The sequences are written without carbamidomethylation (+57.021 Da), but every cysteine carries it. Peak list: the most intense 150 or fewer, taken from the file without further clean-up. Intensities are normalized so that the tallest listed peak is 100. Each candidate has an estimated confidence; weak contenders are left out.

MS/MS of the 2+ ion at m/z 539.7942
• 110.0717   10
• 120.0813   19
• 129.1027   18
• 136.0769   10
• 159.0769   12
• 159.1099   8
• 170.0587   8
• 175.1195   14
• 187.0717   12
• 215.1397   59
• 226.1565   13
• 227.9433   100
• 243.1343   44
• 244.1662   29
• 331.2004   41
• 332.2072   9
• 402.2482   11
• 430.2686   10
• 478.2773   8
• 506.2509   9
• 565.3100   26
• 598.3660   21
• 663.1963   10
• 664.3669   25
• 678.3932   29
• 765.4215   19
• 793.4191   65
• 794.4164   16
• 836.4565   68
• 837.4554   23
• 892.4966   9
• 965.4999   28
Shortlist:
1. IEATSFVSPK	99%
Theoretical neutral mass: 1077.5706 Da
Precursor mass error: +3.0 ppm
Bonds covered: 7 of 9
Peptide ends: one end was not made by the enzyme
Marked peaks: 244.1662 = y2; 331.2004 = y3; 430.2686 = y4; 664.3669 = y6; 765.4215 = y7; 836.4565 = y8; 965.4999 = y9; 243.1343 = b2; 129.1027 = y1-H2O; 226.1565 = y2-H2O; 215.1397 = a2; 120.0813 = imm(F); 332.2072 = y3 13C; 837.4554 = y8 13C

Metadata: The study's record names Mus musculus and Heterocephalus glaber. Experimental condition: extract: in-gel tryptic digest. Proteins were cut into peptides with trypsin. Data were collected with HCD fragmentation on Orbitrap Exploris 480.